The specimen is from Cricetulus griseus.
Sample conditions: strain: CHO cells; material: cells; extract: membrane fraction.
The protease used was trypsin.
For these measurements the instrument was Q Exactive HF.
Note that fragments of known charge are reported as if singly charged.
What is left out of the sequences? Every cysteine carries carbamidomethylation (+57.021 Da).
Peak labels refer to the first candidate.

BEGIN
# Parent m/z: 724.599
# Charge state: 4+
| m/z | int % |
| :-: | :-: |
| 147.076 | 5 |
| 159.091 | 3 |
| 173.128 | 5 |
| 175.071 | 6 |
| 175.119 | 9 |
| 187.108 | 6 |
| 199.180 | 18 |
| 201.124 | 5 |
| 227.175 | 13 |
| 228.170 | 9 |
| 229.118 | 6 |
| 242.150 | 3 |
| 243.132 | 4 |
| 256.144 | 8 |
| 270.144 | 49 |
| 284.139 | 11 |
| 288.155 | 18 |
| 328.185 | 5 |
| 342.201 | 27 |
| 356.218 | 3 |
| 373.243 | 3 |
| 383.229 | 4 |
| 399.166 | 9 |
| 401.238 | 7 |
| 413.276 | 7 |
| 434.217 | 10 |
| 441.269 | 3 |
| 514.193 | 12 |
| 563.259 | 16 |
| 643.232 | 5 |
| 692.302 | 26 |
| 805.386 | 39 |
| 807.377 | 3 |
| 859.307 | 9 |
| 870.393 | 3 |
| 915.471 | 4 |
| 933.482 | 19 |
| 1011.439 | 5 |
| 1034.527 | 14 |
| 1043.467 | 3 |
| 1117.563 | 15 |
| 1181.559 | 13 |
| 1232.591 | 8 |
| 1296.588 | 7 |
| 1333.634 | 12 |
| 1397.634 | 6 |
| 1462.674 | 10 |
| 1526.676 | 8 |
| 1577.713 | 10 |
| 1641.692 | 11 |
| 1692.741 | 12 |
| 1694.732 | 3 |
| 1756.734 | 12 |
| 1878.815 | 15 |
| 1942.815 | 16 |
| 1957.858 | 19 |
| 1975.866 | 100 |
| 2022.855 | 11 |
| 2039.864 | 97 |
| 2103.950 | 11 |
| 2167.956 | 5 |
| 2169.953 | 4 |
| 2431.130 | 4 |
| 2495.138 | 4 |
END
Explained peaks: 175.119 = y1 +R; 434.217 = y3 +CV; 563.259 = y4 +E; 692.302 = y5 +E; 805.386 = y6 +L; 933.482 = y7 +K; 1034.527 = y8 +T; 1181.559 = y9 +M(+15.99); 1296.588 = y10 +D; 1397.634 = y11 +T; 1526.676 = y12 +E; 1641.692 = y13 +D; 1756.734 = y14 +D; 1942.815 = y15 +W; 2039.864 = y16 +P; 2167.956 = y17 +K; 2495.138 = y20 +LDV; 175.071 = b2 +SS; 288.155 = b3 +I; 401.238 = b4 +L; 915.471 = y7-H2O; 1117.563 = y9-CH4SO; 1232.591 = y10-CH4SO; 1333.634 = y11-CH4SO; 1462.674 = y12-CH4SO; 1577.713 = y13-CH4SO; 1692.741 = y14-CH4SO; 1878.815 = y15-CH4SO; 1975.866 = y16-CH4SO; 2022.855 = y16-NH3; 1011.439 = y16-H2O++; 2103.950 = y17-CH4SO; 2431.130 = y20-CH4SO; 270.144 = b3-H2O; 383.229 = b4-H2O; 147.076 = a2; 373.243 = a4; 173.128 = internal SI-CO; 199.180 = internal IL-CO; 201.124 = internal SI; 227.175 = internal IL; 228.170 = internal VK; 229.118 = internal LD; 243.132 = internal LE; 256.144 = internal PW-CO; 284.139 = internal PW; 328.185 = internal LDV; 342.201 = internal LLD; 399.166 = internal PWD; 441.269 = internal LLDV; 514.193 = internal PWDD; 643.232 = internal PWDDE; 159.091 = Imm-W
Best hit: SSILLDVKPWDDETDM(+15.99)TKLEECVR
How sure: almost certain
PTMs: oxidation on M16; Monoisotopic mass: 2894.3678 Da; Bond coverage: 19 of 23; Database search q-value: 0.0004